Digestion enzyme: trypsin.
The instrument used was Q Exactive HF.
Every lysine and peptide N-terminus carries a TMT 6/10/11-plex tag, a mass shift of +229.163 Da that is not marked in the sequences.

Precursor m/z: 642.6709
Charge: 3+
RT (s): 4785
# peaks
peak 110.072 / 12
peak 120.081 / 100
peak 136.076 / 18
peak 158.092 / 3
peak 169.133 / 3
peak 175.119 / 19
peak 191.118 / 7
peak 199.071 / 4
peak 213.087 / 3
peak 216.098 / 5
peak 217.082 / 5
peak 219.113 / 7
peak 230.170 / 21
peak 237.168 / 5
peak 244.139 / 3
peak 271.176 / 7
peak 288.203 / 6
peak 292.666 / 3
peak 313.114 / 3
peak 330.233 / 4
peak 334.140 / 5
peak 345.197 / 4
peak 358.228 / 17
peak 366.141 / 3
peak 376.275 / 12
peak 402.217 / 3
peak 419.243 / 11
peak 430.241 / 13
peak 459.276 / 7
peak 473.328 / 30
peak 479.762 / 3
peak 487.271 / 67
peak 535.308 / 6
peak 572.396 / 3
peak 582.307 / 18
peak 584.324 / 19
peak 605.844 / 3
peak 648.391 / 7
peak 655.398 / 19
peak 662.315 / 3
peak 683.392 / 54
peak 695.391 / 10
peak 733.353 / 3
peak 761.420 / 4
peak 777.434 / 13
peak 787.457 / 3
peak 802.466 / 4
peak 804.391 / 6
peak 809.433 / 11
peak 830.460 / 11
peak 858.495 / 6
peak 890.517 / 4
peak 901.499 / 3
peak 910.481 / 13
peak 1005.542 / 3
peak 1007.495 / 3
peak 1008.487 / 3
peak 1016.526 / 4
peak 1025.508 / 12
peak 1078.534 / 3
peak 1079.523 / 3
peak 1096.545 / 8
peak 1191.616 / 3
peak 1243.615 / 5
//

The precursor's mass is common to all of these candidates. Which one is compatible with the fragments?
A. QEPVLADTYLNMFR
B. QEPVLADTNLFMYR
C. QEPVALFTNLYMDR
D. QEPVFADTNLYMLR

Answer: D

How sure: 0.99
Matched peaks: 120.081 -> imm(F) | 136.076 -> imm(Y) | 158.092 -> y1-NH3 | 175.119 -> y1 | 191.118 -> internal FA-CO | 199.071 -> internal DT-H2O | 216.098 -> internal TN | 217.082 -> internal DT | 219.113 -> internal FA | 230.170 -> cleaved tag | 271.176 -> y2-NH3 | 288.203 -> y2 | 330.233 -> a1 | 334.140 -> internal FAD | 358.228 -> b1 | 402.217 -> y3-NH3 | 419.243 -> y3 | 459.276 -> a2 | 487.271 -> b2 | 582.307 -> y4 | 584.324 -> b3 | 655.398 -> a4 | 683.392 -> b4 | 695.391 -> y5 | 802.466 -> a5 | 809.433 -> y6 | 830.460 -> b5 | 901.499 -> b6 | 910.481 -> y7 | 1007.495 -> y8-H2O | 1008.487 -> y8-NH3 | 1016.526 -> b7 | 1025.508 -> y8 | 1078.534 -> y9-H2O | 1079.523 -> y9-NH3 | 1096.545 -> y9 | 1243.615 -> y10